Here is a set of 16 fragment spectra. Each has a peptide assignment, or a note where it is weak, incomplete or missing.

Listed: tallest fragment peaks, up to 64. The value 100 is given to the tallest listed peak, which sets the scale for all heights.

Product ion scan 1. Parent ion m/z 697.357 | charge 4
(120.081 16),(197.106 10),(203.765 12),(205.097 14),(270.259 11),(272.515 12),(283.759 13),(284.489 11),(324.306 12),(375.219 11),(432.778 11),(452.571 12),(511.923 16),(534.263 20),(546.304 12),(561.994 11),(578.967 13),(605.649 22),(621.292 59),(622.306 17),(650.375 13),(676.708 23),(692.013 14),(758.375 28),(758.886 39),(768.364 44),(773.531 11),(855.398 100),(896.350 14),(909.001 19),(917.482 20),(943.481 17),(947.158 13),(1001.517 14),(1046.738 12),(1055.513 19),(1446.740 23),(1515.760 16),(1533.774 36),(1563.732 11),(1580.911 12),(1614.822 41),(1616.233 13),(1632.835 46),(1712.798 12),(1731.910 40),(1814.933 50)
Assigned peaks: [(120.081, "immonium F"), (511.923, "b12³⁺"), (534.263, "y5"), (621.292, "y6"), (758.375, "b12-H2O²⁺"), (768.364, "y7"), (855.398, "y8"), (1001.517, "b17-NH3²⁺"), (1055.513, "y10"), (1446.740, "b11"), (1515.760, "b12-H2O"), (1533.774, "b12"), (1614.822, "b13-H2O"), (1632.835, "b13"), (1731.910, "b14"), (1814.933, "b15-H2O")]
ID: (tmt)-DFVPGDHHVNVSVVTVSFSSSQGR
Posterior probability: 90%
Also possible: none

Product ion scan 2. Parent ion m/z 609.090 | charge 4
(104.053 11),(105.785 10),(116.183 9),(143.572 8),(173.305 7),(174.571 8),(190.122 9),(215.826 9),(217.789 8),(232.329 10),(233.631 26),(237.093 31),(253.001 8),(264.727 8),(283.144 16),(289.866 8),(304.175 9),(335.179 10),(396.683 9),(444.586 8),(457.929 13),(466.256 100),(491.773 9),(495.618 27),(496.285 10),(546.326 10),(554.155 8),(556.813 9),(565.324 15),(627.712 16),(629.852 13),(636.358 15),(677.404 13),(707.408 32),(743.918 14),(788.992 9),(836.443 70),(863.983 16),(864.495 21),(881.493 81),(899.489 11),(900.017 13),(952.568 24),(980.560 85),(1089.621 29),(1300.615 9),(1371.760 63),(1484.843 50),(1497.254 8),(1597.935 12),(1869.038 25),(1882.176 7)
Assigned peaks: [(104.053, "immonium M"), (233.631, "y4²⁺"), (283.144, "int PAN"), (466.256, "y4"), (565.324, "y5"), (636.358, "y6"), (707.408, "y7"), (836.443, "y8"), (863.983, "b11²⁺"), (1089.621, "b5"), (1371.760, "b8"), (1484.843, "b9"), (1597.935, "b10"), (1869.038, "b13")]
ID: (tmt)-EMNK(tmt)QPANILEAAVPGHR
Posterior probability: 90%
Also possible: none

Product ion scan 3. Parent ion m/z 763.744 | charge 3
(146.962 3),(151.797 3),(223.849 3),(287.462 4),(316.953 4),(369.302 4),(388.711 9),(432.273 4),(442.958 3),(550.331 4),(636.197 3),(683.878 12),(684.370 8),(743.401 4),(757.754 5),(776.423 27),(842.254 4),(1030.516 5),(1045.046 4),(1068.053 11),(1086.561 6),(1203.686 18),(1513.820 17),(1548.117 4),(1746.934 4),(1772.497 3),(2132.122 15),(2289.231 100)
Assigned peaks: [(388.711, "y4²⁺"), (432.273, "b3²⁺"), (550.331, "y2"), (683.878, "b7²⁺"), (757.754, "parent-H2O³⁺"), (776.423, "y4"), (1086.561, "y6"), (1203.686, "b6"), (1513.820, "b8"), (2289.231, "parent")]
ID: (tmt)-EK(tmt)FPQDYFPEC(pam)K(tmt)
Posterior probability: 90%
Also possible: none

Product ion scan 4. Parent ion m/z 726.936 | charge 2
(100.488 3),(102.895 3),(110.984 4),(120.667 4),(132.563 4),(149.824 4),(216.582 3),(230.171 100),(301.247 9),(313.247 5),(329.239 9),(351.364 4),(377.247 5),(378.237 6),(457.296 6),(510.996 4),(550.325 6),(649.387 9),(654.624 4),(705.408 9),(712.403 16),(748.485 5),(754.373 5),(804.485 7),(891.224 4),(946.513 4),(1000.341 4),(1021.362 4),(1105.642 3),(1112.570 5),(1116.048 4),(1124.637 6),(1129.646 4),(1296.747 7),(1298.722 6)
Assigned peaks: [(230.171, "intact tag"), (301.247, "a1"), (329.239, "b1"), (457.296, "b3"), (550.325, "y2"), (649.387, "y3"), (705.408, "b5"), (804.485, "b6"), (1124.637, "y8")]
ID: (tmt)-VGAFTVVC(pam)K(tmt)
Posterior probability: 99%
Also possible: none

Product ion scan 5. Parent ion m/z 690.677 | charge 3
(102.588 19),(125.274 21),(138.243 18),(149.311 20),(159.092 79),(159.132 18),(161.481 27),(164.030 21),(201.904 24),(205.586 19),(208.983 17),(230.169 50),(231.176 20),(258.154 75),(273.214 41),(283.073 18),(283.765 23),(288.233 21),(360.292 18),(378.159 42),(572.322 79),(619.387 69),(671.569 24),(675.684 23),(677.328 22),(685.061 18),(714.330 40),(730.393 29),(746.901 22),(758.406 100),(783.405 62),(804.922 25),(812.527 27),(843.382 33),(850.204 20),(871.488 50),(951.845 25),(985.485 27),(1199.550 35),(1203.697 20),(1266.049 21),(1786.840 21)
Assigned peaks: [(159.092, "immonium W"), (230.169, "intact tag"), (258.154, "y2-H2O"), (572.322, "b3"), (714.330, "y5"), (758.406, "b4"), (843.382, "y6"), (871.488, "b5"), (1199.550, "y9")]
ID: (tmt)-LDNWLNELETYC(pam)TR
Posterior probability: 90%
Also possible: none

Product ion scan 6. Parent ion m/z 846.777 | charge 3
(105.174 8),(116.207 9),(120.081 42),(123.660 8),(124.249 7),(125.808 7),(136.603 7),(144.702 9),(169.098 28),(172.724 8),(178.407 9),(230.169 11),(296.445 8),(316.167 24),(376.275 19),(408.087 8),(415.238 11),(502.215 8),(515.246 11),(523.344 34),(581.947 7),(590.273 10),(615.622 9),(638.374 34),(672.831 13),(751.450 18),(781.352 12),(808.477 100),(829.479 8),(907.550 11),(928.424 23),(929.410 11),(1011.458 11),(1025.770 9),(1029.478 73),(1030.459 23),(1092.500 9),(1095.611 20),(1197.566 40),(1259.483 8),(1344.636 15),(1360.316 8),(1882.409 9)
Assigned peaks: [(120.081, "immonium F"), (169.098, "int PA"), (230.169, "intact tag"), (316.167, "int PAF"), (376.275, "y1"), (523.344, "y2"), (638.374, "y3"), (751.450, "y4"), (781.352, "b5"), (808.477, "y5"), (907.550, "y6"), (928.424, "b6"), (1011.458, "b7-H2O"), (1029.478, "b7"), (1095.611, "y8"), (1197.566, "b9"), (1344.636, "b10")]
ID: (tmt)-YADDSFTPAFVSTVGIDFK(tmt)
Posterior probability: 99%
Also possible: none

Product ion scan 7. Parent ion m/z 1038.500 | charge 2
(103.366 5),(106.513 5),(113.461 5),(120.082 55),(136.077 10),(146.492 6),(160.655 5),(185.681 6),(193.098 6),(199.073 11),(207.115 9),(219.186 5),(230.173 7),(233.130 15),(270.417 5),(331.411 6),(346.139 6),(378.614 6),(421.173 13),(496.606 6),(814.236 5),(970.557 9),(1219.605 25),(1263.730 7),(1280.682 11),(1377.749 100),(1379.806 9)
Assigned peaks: [(120.082, "immonium F"), (136.077, "immonium Y"), (199.073, "b2-H2O"), (346.139, "b3-H2O"), (421.173, "b4"), (970.557, "y6"), (1280.682, "y8"), (1377.749, "y9")]
ID: (ac)-SSFGYDPYFSTSYK(tmt)R
Posterior probability: 90%
Also possible: none

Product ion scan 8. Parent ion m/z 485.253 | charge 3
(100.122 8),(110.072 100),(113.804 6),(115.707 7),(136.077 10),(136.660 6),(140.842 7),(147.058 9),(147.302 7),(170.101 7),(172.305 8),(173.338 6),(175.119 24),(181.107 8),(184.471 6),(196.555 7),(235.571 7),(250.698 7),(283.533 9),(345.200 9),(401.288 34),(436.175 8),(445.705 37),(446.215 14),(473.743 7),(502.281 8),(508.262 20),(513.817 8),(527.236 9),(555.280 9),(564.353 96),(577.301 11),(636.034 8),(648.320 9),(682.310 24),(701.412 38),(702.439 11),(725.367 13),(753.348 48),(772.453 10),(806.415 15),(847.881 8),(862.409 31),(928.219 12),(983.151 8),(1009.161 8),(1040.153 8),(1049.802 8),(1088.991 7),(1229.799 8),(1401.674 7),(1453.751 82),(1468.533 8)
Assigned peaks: [(110.072, "immonium H"), (136.077, "immonium Y"), (175.119, "y1"), (345.200, "b1"), (401.288, "y3"), (445.705, "b5²⁺"), (473.743, "y7²⁺"), (508.262, "b2"), (527.236, "b6²⁺"), (555.280, "y8²⁺"), (564.353, "y4"), (682.310, "b3"), (701.412, "y5"), (753.348, "b4"), (772.453, "y6"), (1453.751, "parent")]
ID: (tmt)-DYC(pam)AHYLIR
Posterior probability: 99%
Also possible: none

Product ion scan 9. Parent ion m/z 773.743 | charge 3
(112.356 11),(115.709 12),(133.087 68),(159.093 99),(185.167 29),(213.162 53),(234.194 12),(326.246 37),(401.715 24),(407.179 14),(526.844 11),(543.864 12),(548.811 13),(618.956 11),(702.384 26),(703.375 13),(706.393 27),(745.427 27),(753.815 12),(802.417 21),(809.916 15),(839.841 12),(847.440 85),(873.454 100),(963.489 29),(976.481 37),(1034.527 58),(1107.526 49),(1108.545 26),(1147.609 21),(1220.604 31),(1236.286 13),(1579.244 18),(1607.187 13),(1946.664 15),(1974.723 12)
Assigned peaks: [(159.093, "immonium W"), (706.393, "y6"), (802.417, "b6"), (873.454, "b7"), (963.489, "y8"), (1034.527, "y9"), (1147.609, "y10")]
ID: (tmt)-DASVAEAWLIAQEPYLASR
Posterior probability: 90%
Also possible: none

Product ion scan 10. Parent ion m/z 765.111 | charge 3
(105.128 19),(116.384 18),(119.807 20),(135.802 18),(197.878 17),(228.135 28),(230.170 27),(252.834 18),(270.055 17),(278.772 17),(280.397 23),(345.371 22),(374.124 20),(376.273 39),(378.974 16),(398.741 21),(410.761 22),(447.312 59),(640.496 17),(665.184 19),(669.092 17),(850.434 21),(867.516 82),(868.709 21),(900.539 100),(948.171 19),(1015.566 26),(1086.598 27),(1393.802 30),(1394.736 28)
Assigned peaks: [(228.135, "int IN"), (230.170, "intact tag"), (376.273, "y1"), (447.312, "y2"), (867.516, "b7"), (900.539, "y7"), (1015.566, "y8"), (1086.598, "y9"), (1393.802, "b12")]
ID: (tmt)-LLGPDAAINLADPDGALAK(tmt)
Posterior probability: 90%
Also possible: none

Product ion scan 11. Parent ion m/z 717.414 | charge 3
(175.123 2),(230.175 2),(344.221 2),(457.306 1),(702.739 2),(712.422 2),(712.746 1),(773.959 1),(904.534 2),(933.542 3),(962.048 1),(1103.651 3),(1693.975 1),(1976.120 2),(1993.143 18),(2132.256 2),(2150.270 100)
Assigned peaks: [(175.123, "y1"), (230.175, "intact tag"), (344.221, "b1"), (457.306, "b2"), (773.959, "y12²⁺"), (933.542, "y6"), (1103.651, "y8"), (1693.975, "y13"), (1976.120, "b14"), (2150.270, "parent")]
ID: (tmt)-NLFTQTLGLGSQK(tmt)ER
Posterior probability: 90%
Also possible: none

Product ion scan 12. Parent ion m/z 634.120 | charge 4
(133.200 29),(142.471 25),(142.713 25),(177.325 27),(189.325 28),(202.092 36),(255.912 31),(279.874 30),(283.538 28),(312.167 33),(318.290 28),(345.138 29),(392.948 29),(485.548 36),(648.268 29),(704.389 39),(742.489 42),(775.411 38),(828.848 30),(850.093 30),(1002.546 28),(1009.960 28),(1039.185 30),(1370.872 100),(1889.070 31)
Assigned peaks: [(742.489, "b10²⁺"), (775.411, "y7"), (1370.872, "b9")]
ID: (tmt)-K(tmt)VIC(pam)LVGAGISTSAGIPDFR
Posterior probability: 60%
Also possible: none

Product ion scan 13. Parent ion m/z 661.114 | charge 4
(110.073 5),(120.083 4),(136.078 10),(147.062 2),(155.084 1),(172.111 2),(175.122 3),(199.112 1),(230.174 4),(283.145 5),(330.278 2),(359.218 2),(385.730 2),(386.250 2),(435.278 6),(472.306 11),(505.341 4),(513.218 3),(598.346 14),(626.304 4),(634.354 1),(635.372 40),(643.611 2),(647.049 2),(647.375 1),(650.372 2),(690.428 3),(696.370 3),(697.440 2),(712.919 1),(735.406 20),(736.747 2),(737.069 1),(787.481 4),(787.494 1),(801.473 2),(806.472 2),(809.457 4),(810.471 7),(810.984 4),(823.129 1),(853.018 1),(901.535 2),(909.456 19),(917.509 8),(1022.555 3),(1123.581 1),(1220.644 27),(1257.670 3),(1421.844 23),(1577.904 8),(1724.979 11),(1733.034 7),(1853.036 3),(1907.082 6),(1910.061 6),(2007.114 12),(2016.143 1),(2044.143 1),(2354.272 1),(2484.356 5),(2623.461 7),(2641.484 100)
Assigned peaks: [(110.073, "immonium H"), (120.083, "immonium F"), (136.078, "immonium Y"), (155.084, "int PG"), (175.122, "y1"), (199.112, "int PT"), (230.174, "intact tag"), (283.145, "int PGQ"), (359.218, "b1"), (435.278, "y3"), (472.306, "b2"), (505.341, "int FK(tmt)"), (598.346, "y4"), (635.372, "b3"), (690.428, "int GQFK(tmt)"), (735.406, "y5"), (787.481, "int PGQFK(tmt)"), (801.473, "b10-H2O²⁺"), (810.471, "b10²⁺"), (823.129, "b16³⁺"), (909.456, "y6"), (917.509, "b6"), (1123.581, "y8"), (1220.644, "y9"), (1421.844, "b8"), (1577.904, "y10"), (1724.979, "y11"), (1733.034, "b11"), (1853.036, "y12"), (1907.082, "b12"), (1910.061, "y13"), (2007.114, "y14"), (2016.143, "a13"), (2044.143, "b13"), (2354.272, "b15"), (2641.484, "parent")]
ID: (tmt)-ELYPGQFK(tmt)PTIC(pam)HYFIR
Posterior probability: 99%
Also possible: none

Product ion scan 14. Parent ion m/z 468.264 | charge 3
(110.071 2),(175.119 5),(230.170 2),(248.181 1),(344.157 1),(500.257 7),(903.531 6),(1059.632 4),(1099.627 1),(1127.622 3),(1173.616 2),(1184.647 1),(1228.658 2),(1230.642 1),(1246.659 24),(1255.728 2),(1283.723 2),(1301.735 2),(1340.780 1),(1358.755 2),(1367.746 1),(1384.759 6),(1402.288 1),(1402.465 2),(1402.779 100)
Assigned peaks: [(110.071, "immonium H"), (175.119, "y1"), (230.170, "intact tag"), (500.257, "y4"), (903.531, "b5"), (1099.627, "a7"), (1127.622, "b7"), (1228.658, "b8"), (1402.779, "parent")]
ID: (tmt)-GSGK(tmt)DSHTR
Posterior probability: 90%
Also possible: none

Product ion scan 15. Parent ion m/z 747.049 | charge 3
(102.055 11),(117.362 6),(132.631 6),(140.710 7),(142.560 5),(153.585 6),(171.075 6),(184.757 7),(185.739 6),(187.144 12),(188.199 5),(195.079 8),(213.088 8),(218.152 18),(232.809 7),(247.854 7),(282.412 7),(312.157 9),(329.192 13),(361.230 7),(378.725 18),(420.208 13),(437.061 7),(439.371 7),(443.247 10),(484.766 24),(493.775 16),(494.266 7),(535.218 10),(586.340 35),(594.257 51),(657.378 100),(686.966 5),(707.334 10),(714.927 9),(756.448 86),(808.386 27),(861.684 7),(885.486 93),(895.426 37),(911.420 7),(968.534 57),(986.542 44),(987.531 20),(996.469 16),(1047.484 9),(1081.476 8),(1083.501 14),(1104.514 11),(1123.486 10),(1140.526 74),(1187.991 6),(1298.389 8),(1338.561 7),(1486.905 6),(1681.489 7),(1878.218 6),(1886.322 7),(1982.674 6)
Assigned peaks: [(102.055, "immonium E"), (484.766, "y9-H2O²⁺"), (493.775, "y9²⁺"), (968.534, "y9-H2O"), (986.542, "y9"), (1083.501, "b7"), (1123.486, "b8-NH3"), (1140.526, "b8")]
ID: (tmt)-DC(pam)SRSSFGLSSVAEIPQR
Posterior probability: 60%
Also possible: none

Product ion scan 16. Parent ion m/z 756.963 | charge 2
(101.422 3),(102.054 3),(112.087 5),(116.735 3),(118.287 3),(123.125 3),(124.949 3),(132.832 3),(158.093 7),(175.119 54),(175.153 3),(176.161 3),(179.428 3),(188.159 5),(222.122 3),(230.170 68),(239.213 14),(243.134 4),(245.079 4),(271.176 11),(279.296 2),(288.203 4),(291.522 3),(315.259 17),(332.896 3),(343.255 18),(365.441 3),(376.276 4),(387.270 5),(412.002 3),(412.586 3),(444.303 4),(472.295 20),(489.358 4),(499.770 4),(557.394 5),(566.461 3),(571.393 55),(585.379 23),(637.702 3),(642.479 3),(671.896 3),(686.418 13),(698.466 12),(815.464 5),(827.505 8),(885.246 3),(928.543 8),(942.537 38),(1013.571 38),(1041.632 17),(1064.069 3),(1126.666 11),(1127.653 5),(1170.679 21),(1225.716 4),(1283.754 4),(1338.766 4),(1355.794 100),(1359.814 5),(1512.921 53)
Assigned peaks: [(102.054, "immonium E"), (112.087, "immonium R-NH3"), (158.093, "y1-NH3"), (175.119, "y1"), (230.170, "intact tag"), (243.134, "int EL"), (245.079, "int ED"), (271.176, "y2-NH3"), (288.203, "y2"), (315.259, "a1"), (343.255, "b1"), (387.270, "y3"), (444.303, "a2"), (472.295, "b2"), (557.394, "a3"), (571.393, "y5"), (585.379, "b3"), (686.418, "y6"), (698.466, "b4"), (815.464, "y7"), (827.505, "b5"), (928.543, "y8"), (942.537, "b6"), (1013.571, "b7"), (1041.632, "y9"), (1126.666, "b8"), (1170.679, "y10"), (1225.716, "b9"), (1512.921, "parent")]
ID: (tmt)-IELLEDALVLR
Posterior probability: 99%
Also possible: none

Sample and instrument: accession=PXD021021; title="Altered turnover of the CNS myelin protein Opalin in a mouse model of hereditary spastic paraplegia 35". Sample organism: Mus musculus. Enzyme: trypsin. For these measurements the instrument was LTQ Orbitrap Velos. Fragments with a clear isotope pattern were recalculated as singly charged ions.